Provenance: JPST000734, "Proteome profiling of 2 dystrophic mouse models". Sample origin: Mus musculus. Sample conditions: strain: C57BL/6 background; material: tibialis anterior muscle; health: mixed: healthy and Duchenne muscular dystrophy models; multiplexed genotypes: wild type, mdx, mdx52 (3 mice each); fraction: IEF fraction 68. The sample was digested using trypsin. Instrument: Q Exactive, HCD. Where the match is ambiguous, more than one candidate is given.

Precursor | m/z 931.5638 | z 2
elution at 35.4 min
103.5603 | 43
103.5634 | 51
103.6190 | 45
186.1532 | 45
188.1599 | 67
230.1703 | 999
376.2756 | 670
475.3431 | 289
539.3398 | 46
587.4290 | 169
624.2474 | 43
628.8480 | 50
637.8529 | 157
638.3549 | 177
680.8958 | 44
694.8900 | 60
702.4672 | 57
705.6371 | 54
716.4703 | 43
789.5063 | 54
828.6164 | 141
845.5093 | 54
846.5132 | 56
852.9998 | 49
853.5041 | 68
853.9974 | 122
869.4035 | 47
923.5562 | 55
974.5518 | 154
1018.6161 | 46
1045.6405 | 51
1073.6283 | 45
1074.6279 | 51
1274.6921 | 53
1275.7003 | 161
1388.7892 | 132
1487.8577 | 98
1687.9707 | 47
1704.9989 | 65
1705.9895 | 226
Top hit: [TMT6plex]-K[TMT6plex]EEEVSNLVK[TMT6plex] (99%)
Modified residues: a TMT 6/10/11-plex tag on the N-terminus, a TMT 6/10/11-plex tag on K1 and a TMT 6/10/11-plex tag on K10 | Chemical formula: C74[13C]12H147N16[15N]3O25 | Precursor mass error: +0.1 ppm | Matched intensity: 66% | Cleavages seen: 9 of 9 | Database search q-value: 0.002 | Protein: Peroxisomal trans-2-enoyl-CoA reductase (Pecr, Q99MZ7) | Protein's organism: Mus musculus | Stretches of unproven order: none
Annotation: 230.1703 (intact tag) | 376.2756 (y1) | 475.3431 (y2) | 587.4290 (b1) | 628.8480 (b7-18^2) | 637.8529 (b7^2) | 638.3549 (y9^2) | 702.4672 (y4) | 716.4703 (b2) | 789.5063 (y5) | 845.5093 (b3) | 846.5132 (b3 isotope) | 974.5518 (b4) | 1073.6283 (b5) | 1074.6279 (b5 isotope) | 1274.6921 (b7) | 1275.7003 (y9)